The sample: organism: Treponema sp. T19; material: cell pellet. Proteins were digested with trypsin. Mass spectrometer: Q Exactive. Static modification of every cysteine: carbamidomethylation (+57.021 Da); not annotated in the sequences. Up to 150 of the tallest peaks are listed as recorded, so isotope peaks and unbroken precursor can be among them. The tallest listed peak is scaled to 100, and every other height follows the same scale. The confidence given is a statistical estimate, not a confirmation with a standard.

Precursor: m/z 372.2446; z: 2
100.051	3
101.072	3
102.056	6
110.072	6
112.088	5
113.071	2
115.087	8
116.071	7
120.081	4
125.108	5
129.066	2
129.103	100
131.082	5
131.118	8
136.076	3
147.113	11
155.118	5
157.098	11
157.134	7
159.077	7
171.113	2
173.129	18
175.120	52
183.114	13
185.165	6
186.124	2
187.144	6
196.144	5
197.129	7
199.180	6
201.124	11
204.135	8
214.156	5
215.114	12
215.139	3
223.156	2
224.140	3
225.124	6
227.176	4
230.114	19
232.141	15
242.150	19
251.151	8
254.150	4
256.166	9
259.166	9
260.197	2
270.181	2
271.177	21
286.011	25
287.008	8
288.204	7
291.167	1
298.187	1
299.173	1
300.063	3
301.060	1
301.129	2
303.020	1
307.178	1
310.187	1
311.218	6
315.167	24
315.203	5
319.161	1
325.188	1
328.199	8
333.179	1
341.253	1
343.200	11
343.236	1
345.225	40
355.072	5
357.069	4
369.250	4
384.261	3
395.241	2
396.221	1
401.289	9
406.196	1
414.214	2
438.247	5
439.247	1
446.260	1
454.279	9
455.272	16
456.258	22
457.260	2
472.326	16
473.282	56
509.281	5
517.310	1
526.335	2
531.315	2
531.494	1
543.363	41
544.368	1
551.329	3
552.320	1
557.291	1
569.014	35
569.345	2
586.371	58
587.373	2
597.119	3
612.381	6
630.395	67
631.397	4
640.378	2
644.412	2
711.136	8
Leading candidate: LSAAIIR
Certainty: 95%
Mods: none | Precursor error: +6.1 ppm | Bond coverage: 6 of 6 | Neutral mass: 742.475 Da
Peaks accounted for:
* 175.120 = y1+
* 288.204 = y2+
* 401.289 = y3+
* 472.326 = y4+
* 543.363 = y5+
* 630.395 = y6+
* 201.124 = b2+
* 343.200 = b4+
* 271.177 = y2-NH3+
* 384.261 = y3-NH3+
* 526.335 = y5-NH3+
* 612.381 = y6-H2O+
* 183.114 = b2-H2O+
* 254.150 = b3-H2O+
* 325.188 = b4-H2O+
* 173.129 = a2+
* 315.203 = a4+
* 230.114 = internal SAA
* 256.166 = internal AAI
* 369.250 = internal AAII
* 112.088 = imm R-NH3
* 544.368 = y5+ iso1
* 631.397 = y6+ iso1